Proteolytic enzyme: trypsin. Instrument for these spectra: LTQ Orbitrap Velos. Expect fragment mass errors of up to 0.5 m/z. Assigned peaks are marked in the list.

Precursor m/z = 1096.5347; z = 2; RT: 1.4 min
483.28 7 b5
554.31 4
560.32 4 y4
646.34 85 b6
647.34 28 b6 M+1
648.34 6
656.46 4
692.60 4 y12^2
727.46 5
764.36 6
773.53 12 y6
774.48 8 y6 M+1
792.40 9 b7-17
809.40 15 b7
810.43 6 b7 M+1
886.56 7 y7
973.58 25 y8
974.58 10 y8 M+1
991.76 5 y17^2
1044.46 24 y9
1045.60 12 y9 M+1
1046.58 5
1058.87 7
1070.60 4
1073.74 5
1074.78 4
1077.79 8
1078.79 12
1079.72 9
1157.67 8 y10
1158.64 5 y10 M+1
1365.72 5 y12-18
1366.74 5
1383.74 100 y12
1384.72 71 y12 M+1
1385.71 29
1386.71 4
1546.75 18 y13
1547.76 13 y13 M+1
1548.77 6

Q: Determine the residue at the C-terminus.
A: Lysine, symbol K.

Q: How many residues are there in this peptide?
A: 19 residues in total.

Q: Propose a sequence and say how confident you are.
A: (-17.03)-QVTGNYYPELASLNVEHFK
Confidence in the match: 99%

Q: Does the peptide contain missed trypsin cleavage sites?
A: There are none.

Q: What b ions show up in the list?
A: b5, b6 and b7.